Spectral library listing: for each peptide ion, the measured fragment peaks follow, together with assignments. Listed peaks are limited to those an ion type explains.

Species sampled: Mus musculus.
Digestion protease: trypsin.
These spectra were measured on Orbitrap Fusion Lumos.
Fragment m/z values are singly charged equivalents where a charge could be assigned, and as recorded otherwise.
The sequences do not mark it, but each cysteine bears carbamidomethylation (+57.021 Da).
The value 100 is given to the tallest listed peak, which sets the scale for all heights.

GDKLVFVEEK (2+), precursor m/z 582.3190
Peak: 129.102, Intensity: 100 [y1-H2O]
Peak: 130.086, Intensity: 8 [y1-NH3]
Peak: 147.112, Intensity: 26 [y1]
Peak: 173.056, Intensity: 6 [b2]
Peak: 258.144, Intensity: 29 [y2-H2O]
Peak: 276.155, Intensity: 38 [y2]
Peak: 283.140, Intensity: 37 [b3-H2O]
Peak: 301.151, Intensity: 15 [b3]
Peak: 360.228, Intensity: 11 [internal-LVF]
Peak: 376.186, Intensity: 5 [internal-FVE]
Peak: 386.240, Intensity: 10 [a4]
Peak: 387.187, Intensity: 27 [y3-H2O]
Peak: 396.224, Intensity: 50 [b4-H2O]
Peak: 405.198, Intensity: 30 [y3]
Peak: 414.234, Intensity: 60 [b4]
Peak: 485.310, Intensity: 6 [a5]
Peak: 495.295, Intensity: 4 [b5-H2O]
Peak: 496.296, Intensity: 7 [y8++]
Peak: 504.265, Intensity: 29 [y4]
Peak: 513.302, Intensity: 9 [b5]
Peak: 651.334, Intensity: 37 [y5]
Peak: 750.402, Intensity: 48 [y6]
Peak: 863.486, Intensity: 23 [y7]
Chance of being right: 0.99

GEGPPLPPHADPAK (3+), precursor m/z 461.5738
Peak: 129.102, Intensity: 7 [y1-H2O]
Peak: 147.113, Intensity: 7 [y1]
Peak: 159.076, Intensity: 16 [a2]
Peak: 187.071, Intensity: 14 [b2]
Peak: 218.149, Intensity: 2 [y2]
Peak: 244.093, Intensity: 3 [b3]
Peak: 252.134, Intensity: 8 [internal-GPP]
Peak: 315.203, Intensity: 23 [y3]
Peak: 319.667, Intensity: 3 [y6++]
Peak: 368.194, Intensity: 4 [y7++]
Peak: 421.184, Intensity: 2 [internal-PHAD]
Peak: 455.903, Intensity: 2 [p-NH3+++]
Peak: 518.235, Intensity: 19 [internal-PPHAD]
Peak: 525.754, Intensity: 2 [b11-H2O++]
Peak: 533.270, Intensity: 2 [b6-H2O]
Peak: 638.323, Intensity: 4 [y6]
Peak: 735.376, Intensity: 10 [y7]
Peak: 814.418, Intensity: 2 [y8-H2O]
Peak: 832.429, Intensity: 100 [y8]
Peak: 1042.561, Intensity: 20 [y10]
Peak: 1139.620, Intensity: 17 [y11]
Chance of being right: 0.99

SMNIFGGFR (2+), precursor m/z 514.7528
Peak: 120.081, Intensity: 3 [immonium F]
Peak: 158.093, Intensity: 2 [y1-NH3]
Peak: 175.119, Intensity: 7 [y1]
Peak: 191.085, Intensity: 40 [a2]
Peak: 200.139, Intensity: 17 [internal-NI-CO]
Peak: 219.080, Intensity: 21 [b2]
Peak: 228.134, Intensity: 5 [internal-NI]
Peak: 246.092, Intensity: 3 [internal-MN]
Peak: 305.129, Intensity: 4 [a3]
Peak: 333.124, Intensity: 24 [b3]
Peak: 379.212, Intensity: 4 [y3]
Peak: 418.211, Intensity: 9 [a4]
Peak: 436.231, Intensity: 39 [y4]
Peak: 446.209, Intensity: 5 [b4]
Peak: 583.300, Intensity: 100 [y5]
Peak: 696.384, Intensity: 27 [y6]
Peak: 793.401, Intensity: 7 [y7-NH3]
Peak: 810.427, Intensity: 85 [y7]
Chance of being right: 0.99

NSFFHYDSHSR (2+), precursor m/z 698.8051
Peak: 136.075, Intensity: 3 [immonium Y]
Peak: 174.087, Intensity: 5 [a2]
Peak: 175.118, Intensity: 5 [y1]
Peak: 184.071, Intensity: 2 [b2-H2O]
Peak: 202.081, Intensity: 13 [b2]
Peak: 257.139, Intensity: 3 [internal-FH-CO]
Peak: 262.150, Intensity: 4 [y2]
Peak: 285.134, Intensity: 5 [internal-FH]
Peak: 301.130, Intensity: 2 [internal-HY]
Peak: 321.156, Intensity: 2 [a3]
Peak: 331.140, Intensity: 8 [b3-H2O]
Peak: 332.127, Intensity: 2 [b3-NH3]
Peak: 349.151, Intensity: 23 [b3]
Peak: 399.210, Intensity: 3 [y3]
Peak: 416.156, Intensity: 2 [internal-HYD]
Peak: 432.202, Intensity: 2 [internal-FFH]
Peak: 486.242, Intensity: 27 [y4]
Peak: 496.216, Intensity: 2 [b4]
Peak: 601.268, Intensity: 21 [y5]
Peak: 689.799, Intensity: 6 [p-H2O++]
Peak: 746.320, Intensity: 2 [y6-H2O]
Peak: 764.331, Intensity: 58 [y6]
Peak: 796.338, Intensity: 5 [b6]
Peak: 883.378, Intensity: 3 [y7-H2O]
Peak: 884.369, Intensity: 4 [y7-NH3]
Peak: 901.390, Intensity: 100 [y7]
Peak: 911.369, Intensity: 6 [b7]
Peak: 1030.445, Intensity: 3 [y8-H2O]
Peak: 1048.458, Intensity: 55 [y8]
Peak: 1195.526, Intensity: 30 [y9]
Peak: 1282.563, Intensity: 18 [y10]
Peak: 1396.605, Intensity: 89 [p]
Chance of being right: 0.99